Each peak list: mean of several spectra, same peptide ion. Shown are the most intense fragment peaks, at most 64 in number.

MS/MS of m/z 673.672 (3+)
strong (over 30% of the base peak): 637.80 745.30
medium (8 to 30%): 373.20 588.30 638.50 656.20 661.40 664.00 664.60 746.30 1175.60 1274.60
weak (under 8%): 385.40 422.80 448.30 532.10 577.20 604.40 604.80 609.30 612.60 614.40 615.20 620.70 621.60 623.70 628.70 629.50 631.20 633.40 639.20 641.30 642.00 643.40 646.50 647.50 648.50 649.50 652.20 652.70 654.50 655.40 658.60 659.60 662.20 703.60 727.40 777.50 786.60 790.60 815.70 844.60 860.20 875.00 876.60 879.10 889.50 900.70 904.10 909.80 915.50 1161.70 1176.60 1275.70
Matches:
1. SNAIDLYVLDAVPAEGSER, probability 99%
Monoisotopic mass: 2017.9956 Da
Fragment matches: y7 = 745.30, b12^2 = 637.80, y3-18 or y7^2 = 373.20, b11 = 1175.60, b12 = 1274.60, y7 isotope = 746.30, b11^2 = 588.30, b11 isotope = 1176.60, y8 = 844.60, y4 = 448.30, b6 = 614.40, y5 = 577.20, b12 isotope = 1275.70, y13^2 = 703.60, y7-18 = 727.40, b8 = 876.60, y9 = 915.50

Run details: Organism of origin: Schizosaccharomyces pombe. Fragmentation type: CID. Fragments were measured at unit resolution, so match them within 0.5 m/z.